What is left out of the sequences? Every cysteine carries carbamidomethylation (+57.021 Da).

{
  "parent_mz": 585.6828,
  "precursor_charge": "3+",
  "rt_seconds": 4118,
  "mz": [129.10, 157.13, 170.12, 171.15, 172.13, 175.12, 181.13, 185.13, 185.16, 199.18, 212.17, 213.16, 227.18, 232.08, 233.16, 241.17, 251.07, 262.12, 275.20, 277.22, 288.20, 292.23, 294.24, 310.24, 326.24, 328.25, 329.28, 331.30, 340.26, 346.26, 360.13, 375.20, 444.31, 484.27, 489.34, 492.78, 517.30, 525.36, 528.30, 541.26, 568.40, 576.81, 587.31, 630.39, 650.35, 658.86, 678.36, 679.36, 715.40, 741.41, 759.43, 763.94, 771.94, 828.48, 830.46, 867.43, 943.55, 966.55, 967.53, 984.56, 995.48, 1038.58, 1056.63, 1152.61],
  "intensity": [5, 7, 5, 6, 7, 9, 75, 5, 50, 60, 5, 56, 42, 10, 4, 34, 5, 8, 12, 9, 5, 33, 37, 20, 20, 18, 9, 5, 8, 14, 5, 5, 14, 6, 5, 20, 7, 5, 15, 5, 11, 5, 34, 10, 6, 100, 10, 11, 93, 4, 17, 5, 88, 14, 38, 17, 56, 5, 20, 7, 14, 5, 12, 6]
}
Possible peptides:
* VLIIFNAPSLQDRLR (prob. 99%)
Modified residues: none | Calculated monoisotopic mass: 1754.0203 Da | Backbone bonds with an ion: 9 of 14 | Protein: IQ motif and SEC7 domain-containing protein 2 (IQSEC2, Q5JU85) | Residues: 1057-1071 | Organism: Homo sapiens | Stretches of unproven order: F5-N6, P8-D12
Assigned peaks: 658.86 y11^2, 715.40 y12^2, 771.94 y13^2, 199.18 internal-LI-CO, 213.16 b2, 185.16 a2, 227.18 internal-LI, 326.24 b3, 492.78 y8^2, 967.53 y8-NH3, 528.30 y9^2, 828.48 y14^2, 444.31 y3, 175.12 y1, 340.26 internal-LII, 262.12 internal-FN, 984.56 y8, 650.35 y11-NH3^2, 1152.61 y10-NH3, 484.27 y8-NH3^2, 1038.58 y9-NH3, 541.26 internal-PSLQD, 966.55 y8-H2O, 576.81 y10-NH3^2, 288.20 y2, 375.20 internal-IFN

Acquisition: Organism(s): Homo sapiens. Recorded for this sample: strain: U2OS; treatment: hydroxyurea; time: 2 h; extract: His10-SUMO-2 conjugate purification (denaturing). The peptides come from proteins digested with trypsin. Precursor fragmentation: HCD.